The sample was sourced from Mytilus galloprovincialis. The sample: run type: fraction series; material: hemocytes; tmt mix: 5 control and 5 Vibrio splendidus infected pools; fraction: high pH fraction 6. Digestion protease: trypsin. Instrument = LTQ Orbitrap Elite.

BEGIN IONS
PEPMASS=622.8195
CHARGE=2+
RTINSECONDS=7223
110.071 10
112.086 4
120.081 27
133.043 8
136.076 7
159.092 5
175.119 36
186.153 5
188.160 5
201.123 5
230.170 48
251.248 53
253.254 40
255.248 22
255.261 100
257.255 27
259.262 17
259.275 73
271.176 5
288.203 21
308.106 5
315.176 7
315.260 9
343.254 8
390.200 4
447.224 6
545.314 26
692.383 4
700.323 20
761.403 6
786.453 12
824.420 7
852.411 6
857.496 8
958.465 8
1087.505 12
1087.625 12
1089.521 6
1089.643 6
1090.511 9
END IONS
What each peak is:
mz,ion
175.119,y1 +R
700.323,y5
343.254,b1 +[TMT6plex]-I
545.314,b3 +SD
692.383,b4 +F
852.411,b5 +C[Carbamidomethyl]
315.260,a1
824.420,a5
112.086,imm R-17
120.081,imm F
133.043,imm C(cam)
230.170,whole tag
Suggested sequence: [TMT6plex]-ISDFC[Carbamidomethyl]FAR 99%
Modifications: a TMT 6/10/11-plex tag on the N-terminus and carbamidomethylation on C5 | Chemical formula: C53[13C]4H86N13[15N]O15S | Backbone bonds with an ion: 5 of 7 | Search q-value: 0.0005 | Protein: Programmed cell death 6-interacting protein (MGAL_10B068196, A0A8B6D9E3) | Protein positions: 694-701 | Organism: Mytilus galloprovincialis | Stretches of unproven order: S2-D3, F6-A7